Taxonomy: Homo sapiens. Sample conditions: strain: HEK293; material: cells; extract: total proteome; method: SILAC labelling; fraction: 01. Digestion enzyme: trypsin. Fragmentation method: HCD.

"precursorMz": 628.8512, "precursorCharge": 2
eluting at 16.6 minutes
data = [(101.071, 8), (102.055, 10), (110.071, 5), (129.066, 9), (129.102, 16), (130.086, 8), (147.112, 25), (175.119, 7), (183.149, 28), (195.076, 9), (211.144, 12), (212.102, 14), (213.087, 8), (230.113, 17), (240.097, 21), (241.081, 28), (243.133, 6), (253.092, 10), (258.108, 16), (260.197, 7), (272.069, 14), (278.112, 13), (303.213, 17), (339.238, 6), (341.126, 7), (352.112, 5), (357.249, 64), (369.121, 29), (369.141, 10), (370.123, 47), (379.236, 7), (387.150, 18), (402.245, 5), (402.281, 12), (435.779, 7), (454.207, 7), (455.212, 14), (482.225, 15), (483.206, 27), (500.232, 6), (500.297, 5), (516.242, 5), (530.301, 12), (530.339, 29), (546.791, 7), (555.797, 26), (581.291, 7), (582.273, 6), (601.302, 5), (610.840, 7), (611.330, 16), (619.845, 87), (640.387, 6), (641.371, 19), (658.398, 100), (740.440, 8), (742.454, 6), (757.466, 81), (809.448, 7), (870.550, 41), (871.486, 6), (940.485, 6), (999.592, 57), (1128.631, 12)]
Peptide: QEELVQQVRK
Certainty: 0.99
Alternative assignments: none close
PTMs: none | Elemental formula: C53H93N17O18 | Precursor error: -0.5 ppm | Bond coverage: 9 of 9 | From protein: Methyl-CpG-binding domain protein 3 (MBD3, O95983) | Location: 228-237 | Neutral mass: 1255.688 Da | Stretches of unproven order: none
Ions assigned:
y1 147.112
y2 303.213
y3 402.281
y4 530.339
y5 658.398
y6 757.466
y6(2+) 379.236
y7 870.550
y7(2+) 435.779
y8 999.592
y8(2+) 500.297
y9 1128.631
b2 258.108
b3 387.150
b4 500.232
b9(2+) 555.797
y1-H2O 129.102
y1-NH3 130.086
y5-NH3 641.371
y6-NH3 740.440
b2-H2O 240.097
b2-NH3 241.081
b3-H2O 369.141
b3-NH3 370.123
b4-H2O 482.225
b4-NH3 483.206
b5-H2O 581.291
b5-NH3 582.273
b9-H2O(2+) 546.791
a1 101.071
a2 230.113
precursor-H2O(2+) 619.845
internal-EL 243.133
Imm-E 102.055